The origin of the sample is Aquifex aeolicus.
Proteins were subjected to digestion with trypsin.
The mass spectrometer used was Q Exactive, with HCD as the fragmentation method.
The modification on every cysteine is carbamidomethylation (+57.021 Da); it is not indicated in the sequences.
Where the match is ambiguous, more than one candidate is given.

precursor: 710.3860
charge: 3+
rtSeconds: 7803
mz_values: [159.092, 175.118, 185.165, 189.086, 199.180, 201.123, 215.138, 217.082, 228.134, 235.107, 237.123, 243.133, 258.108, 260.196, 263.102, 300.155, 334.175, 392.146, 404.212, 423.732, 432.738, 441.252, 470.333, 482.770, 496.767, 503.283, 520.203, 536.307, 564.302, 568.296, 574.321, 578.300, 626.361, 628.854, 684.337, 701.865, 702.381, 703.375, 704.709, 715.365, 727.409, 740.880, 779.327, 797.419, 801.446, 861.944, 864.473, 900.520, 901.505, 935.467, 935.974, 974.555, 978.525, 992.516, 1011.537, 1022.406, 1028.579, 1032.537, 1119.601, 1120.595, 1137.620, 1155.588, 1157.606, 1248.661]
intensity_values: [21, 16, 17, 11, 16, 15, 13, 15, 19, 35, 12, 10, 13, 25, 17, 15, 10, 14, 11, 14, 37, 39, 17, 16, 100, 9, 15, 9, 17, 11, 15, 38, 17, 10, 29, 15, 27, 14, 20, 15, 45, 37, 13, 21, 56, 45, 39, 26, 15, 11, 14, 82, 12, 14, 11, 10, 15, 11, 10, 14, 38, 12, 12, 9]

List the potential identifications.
{"RLENITHQYPDLIEFLK": "high, 99%"}

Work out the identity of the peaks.
y2 260.196
y4 536.307
y8 974.555
y9 1137.620
y11++ 701.865
b5 626.361
b6 727.409
b7 864.473
b7++ 432.738
b8++ 496.767
b9 1155.588
b9++ 578.300
b11++ 684.337
b12++ 740.880
b13++ 797.419
b14++ 861.944
y9-H2O 1119.601
y9-NH3 1120.595
b7-H2O++ 423.732
parent-NH3+++ 704.709
int(IT) 215.138
int(NI) 228.134
int(LE) 243.133
int(LIEF) 503.283
int(PDLIE) 568.296
int(PDLIEF) 715.365